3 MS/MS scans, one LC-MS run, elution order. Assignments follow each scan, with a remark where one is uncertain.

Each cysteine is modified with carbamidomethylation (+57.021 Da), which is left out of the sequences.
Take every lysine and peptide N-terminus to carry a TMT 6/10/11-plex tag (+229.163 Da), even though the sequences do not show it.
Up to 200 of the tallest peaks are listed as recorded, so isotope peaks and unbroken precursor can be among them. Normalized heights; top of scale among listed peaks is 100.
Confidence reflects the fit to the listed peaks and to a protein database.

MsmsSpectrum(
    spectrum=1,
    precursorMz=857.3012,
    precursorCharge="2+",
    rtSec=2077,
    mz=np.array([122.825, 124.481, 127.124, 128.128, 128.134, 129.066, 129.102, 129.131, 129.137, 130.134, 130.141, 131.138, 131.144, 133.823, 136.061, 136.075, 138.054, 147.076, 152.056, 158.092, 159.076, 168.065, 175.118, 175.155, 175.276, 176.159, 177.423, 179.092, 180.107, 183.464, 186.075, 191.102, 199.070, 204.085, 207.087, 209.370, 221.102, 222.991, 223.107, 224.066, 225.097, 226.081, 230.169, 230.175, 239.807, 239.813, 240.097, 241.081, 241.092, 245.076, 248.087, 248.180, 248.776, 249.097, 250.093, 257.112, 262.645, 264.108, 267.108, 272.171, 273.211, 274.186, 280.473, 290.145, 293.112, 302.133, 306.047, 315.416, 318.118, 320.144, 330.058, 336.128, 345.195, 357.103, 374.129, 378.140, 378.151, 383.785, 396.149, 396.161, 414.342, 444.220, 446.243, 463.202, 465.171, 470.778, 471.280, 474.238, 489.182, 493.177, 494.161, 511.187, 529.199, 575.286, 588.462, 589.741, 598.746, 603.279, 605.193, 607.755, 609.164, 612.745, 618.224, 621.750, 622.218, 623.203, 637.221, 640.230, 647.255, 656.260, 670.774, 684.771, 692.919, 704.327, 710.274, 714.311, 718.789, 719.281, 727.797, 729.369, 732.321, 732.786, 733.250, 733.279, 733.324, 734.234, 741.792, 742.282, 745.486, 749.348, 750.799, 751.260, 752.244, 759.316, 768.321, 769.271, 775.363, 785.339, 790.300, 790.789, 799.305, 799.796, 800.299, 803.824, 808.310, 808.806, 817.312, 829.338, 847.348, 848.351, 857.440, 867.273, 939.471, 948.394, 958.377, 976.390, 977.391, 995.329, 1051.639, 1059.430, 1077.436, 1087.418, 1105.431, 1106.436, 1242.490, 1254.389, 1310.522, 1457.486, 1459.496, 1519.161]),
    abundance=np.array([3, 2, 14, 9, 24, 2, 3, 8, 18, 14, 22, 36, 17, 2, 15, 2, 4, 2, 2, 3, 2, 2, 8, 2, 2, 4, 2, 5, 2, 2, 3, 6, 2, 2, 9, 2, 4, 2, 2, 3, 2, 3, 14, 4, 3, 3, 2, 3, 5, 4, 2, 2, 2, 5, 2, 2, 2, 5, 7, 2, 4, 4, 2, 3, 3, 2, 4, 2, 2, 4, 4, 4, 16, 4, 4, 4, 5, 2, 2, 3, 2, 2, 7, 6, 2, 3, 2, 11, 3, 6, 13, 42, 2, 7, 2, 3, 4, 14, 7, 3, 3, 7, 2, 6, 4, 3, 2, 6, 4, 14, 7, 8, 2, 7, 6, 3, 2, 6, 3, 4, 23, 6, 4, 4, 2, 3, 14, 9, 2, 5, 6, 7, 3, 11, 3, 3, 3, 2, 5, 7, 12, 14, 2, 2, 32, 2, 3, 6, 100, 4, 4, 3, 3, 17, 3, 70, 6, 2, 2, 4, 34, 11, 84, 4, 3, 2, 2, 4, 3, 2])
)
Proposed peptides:
- DEEEDEEHS(+79.97)GND, probability 0.99
Precursor mass error: -0.6 ppm | Explained intensity: 63% | Species: Homo sapiens | Peptide ends: one end was not made by the enzyme | Order not shown by the fragments: S9-G10, N11-D12
Peak labels: 248.087 -> y(2), 609.164 -> y(5), 345.195 -> b(1), 474.238 -> b(2), 603.279 -> b(3), 732.321 -> b(4), 847.348 -> b(5), 976.390 -> b(6), 1105.431 -> b(7), 1242.490 -> b(8), 621.750 -> b(8)^2, 374.129 -> y(4)-H3PO4, 511.187 -> y(5)-H3PO4, 640.230 -> y(6)-H3PO4, 769.271 -> y(7)-H3PO4, 714.311 -> b(4)-H2O, 829.338 -> b(5)-H2O, 958.377 -> b(6)-H2O, 1087.418 -> b(7)-H2O, 612.745 -> b(8)-H2O^2, 656.260 -> b(9)-H3PO4^2, 684.771 -> b(10)-H3PO4^2, 741.792 -> b(11)-H3PO4^2, 446.243 -> a(2), 575.286 -> a(3), 704.327 -> a(4), 948.394 -> a(6), 1077.436 -> a(7), 808.310 -> precursor-H3PO4^2, 245.076 -> int. ED, 249.097 -> int. EH-H2O, 267.108 -> int. EH, 378.140 -> int. EEH-H2O, 396.149 -> int. EEH, 230.169 -> tag ion, 127.124 -> reporter ion, 128.128 -> reporter ion, 128.134 -> reporter ion, 129.131 -> reporter ion, 129.137 -> reporter ion, 130.134 -> reporter ion, 130.141 -> reporter ion, 131.138 -> reporter ion, 131.144 -> reporter ion, 808.806 -> precursor-H3PO4^2 iso1, 848.351 -> b(5) iso1, 977.391 -> b(6) iso1, 1106.436 -> b(7) iso1

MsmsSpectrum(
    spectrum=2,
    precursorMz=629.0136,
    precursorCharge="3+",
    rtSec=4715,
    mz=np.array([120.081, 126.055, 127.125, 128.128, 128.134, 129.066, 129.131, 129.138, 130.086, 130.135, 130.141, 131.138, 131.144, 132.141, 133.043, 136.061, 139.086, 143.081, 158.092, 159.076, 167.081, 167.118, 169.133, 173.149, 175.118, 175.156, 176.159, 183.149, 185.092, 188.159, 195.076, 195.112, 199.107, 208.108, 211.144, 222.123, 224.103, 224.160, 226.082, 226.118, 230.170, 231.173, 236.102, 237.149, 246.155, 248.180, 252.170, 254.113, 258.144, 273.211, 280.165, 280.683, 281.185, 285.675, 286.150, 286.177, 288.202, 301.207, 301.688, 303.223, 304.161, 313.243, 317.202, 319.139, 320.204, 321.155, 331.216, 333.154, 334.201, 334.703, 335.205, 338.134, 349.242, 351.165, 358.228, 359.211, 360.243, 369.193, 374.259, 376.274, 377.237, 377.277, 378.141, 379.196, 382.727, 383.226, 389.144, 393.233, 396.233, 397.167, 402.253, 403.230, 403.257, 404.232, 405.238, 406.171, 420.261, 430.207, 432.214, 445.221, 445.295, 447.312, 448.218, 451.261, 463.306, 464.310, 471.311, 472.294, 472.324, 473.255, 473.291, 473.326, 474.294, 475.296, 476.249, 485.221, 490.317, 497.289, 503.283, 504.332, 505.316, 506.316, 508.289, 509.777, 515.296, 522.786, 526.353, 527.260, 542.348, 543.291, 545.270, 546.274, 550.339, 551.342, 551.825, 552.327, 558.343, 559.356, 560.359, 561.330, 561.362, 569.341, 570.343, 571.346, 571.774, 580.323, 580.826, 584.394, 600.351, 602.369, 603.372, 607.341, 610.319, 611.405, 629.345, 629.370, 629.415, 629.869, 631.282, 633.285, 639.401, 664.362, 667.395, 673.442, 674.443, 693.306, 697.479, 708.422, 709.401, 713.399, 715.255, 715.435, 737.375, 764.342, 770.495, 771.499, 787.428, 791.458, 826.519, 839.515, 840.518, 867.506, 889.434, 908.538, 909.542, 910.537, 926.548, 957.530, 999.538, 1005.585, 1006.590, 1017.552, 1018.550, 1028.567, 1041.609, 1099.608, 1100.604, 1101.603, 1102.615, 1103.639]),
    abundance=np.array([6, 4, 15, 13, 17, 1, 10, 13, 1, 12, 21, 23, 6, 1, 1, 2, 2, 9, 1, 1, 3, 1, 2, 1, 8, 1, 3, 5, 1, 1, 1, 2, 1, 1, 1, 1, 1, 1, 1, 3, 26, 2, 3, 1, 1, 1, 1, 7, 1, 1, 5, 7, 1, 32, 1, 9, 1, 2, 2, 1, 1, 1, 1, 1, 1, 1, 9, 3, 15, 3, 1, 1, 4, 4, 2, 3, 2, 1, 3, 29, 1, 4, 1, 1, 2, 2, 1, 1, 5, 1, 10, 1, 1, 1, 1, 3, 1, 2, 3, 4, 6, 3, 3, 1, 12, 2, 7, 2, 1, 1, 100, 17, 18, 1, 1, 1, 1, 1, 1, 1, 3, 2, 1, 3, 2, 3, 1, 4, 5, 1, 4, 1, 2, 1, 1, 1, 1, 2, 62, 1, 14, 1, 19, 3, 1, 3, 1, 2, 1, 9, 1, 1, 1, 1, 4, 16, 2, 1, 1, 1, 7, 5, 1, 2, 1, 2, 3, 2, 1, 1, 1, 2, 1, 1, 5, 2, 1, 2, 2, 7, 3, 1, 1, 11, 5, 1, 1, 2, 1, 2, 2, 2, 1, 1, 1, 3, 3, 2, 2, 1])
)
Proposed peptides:
- TAAPPPPSS(+79.97)PLPSK, probability 0.90
- TAAPPPPS(+79.97)SPLPSK, probability 0.10
Precursor mass error: +1.4 ppm | Explained intensity: 58% | Species: Homo sapiens | Peptide ends: one end was not made by the enzyme | Order not shown by the fragments: P6-S9
Peak labels (top candidate): 376.274 -> y(1), 463.306 -> y(2), 560.359 -> y(3), 280.683 -> y(3)^2, 673.442 -> y(4), 770.495 -> y(5), 331.216 -> b(1), 402.253 -> b(2), 473.291 -> b(3), 570.343 -> b(4), 667.395 -> b(5), 542.348 -> y(3)-H2O, 377.237 -> y(5)-NH3^2, 839.515 -> y(6)-H3PO4, 420.261 -> y(6)-H3PO4^2, 926.548 -> y(7)-H3PO4, 1017.552 -> b(9)-H3PO4, 303.223 -> a(1), 374.259 -> a(2), 445.295 -> a(3), 639.401 -> a(5), 143.081 -> int. AA, 167.081 -> int. PS-H2O, 167.118 -> int. PP-CO, 183.149 -> int. PL-CO, 185.092 -> int. PS, 195.112 -> int. PP, 211.144 -> int. PL, 378.141 -> int. S(+79.97)PL, 379.196 -> int. PPPS, 476.249 -> int. PPPPS, 230.170 -> tag ion, 127.125 -> reporter ion, 128.128 -> reporter ion, 128.134 -> reporter ion, 129.131 -> reporter ion, 129.138 -> reporter ion, 130.135 -> reporter ion, 130.141 -> reporter ion, 131.138 -> reporter ion, 131.144 -> reporter ion, 132.141 -> reporter ion iso1, 231.173 -> tag ion iso1, 281.185 -> y(3)^2 iso1, 377.277 -> y(1) iso1, 403.257 -> b(2) iso1, 464.310 -> y(2) iso1, 474.294 -> b(3) iso1, 475.296 -> b(3) iso2, 561.362 -> y(3) iso1, 571.346 -> b(4) iso1, 674.443 -> y(4) iso1, 771.499 -> y(5) iso1, 840.518 -> y(6)-H3PO4 iso1, 1018.550 -> b(9)-H3PO4 iso1

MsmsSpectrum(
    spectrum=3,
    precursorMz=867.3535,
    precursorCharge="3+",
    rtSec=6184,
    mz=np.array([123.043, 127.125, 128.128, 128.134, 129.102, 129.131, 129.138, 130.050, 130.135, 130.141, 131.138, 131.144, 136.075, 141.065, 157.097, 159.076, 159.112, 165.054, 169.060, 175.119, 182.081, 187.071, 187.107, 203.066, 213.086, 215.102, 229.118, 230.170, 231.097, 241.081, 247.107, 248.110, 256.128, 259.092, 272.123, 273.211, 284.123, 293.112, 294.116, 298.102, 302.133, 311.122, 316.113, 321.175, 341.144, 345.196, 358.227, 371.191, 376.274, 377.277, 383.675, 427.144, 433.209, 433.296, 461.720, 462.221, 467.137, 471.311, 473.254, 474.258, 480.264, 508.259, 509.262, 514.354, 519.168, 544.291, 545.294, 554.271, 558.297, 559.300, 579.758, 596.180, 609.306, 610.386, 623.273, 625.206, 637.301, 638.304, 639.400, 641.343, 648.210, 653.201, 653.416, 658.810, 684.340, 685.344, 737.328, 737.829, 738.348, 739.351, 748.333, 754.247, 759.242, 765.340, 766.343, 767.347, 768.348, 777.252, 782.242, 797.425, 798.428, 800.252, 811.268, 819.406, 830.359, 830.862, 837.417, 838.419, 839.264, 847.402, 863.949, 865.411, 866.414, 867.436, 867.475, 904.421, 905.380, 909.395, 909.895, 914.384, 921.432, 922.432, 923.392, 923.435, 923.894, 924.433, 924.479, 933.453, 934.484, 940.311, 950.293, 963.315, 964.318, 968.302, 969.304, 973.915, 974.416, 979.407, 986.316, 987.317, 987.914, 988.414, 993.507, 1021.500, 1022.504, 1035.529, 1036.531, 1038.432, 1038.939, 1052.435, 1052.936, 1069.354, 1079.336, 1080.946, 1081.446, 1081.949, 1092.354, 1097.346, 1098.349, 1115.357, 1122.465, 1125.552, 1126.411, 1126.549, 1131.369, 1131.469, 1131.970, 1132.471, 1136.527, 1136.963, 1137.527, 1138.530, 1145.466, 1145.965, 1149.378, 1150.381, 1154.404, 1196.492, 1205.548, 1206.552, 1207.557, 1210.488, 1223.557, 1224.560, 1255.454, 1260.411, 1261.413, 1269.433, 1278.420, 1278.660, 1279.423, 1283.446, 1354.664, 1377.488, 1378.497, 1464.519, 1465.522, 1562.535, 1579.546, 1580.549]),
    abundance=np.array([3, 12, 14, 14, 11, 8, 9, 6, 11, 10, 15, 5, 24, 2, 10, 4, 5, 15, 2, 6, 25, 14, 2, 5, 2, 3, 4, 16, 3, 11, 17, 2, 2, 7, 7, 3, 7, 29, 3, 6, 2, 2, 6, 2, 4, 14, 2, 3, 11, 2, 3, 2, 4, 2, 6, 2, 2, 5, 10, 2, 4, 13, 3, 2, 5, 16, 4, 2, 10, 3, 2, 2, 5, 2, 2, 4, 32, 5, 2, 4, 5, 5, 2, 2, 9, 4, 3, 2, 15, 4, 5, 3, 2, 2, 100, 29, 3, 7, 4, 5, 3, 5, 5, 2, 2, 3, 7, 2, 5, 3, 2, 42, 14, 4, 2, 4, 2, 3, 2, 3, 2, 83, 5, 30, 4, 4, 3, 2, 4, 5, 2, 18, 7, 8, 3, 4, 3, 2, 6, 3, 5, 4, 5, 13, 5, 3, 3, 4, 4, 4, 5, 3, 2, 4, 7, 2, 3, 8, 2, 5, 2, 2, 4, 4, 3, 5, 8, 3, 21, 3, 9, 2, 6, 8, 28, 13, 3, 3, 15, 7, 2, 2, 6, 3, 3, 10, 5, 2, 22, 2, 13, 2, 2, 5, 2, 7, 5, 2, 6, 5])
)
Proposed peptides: no confident match

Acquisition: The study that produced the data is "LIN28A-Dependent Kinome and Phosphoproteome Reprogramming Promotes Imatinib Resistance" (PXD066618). The sample is from Homo sapiens. Experimental condition: material: cells; medium: IMDM with GlutaMAX and 10% fetal bovine serum; extract: pSer/pThr phosphopeptides (Ti4+-IMAC). The sample was digested using trypsin. Instrument and fragmentation method: Q Exactive Plus, HCD.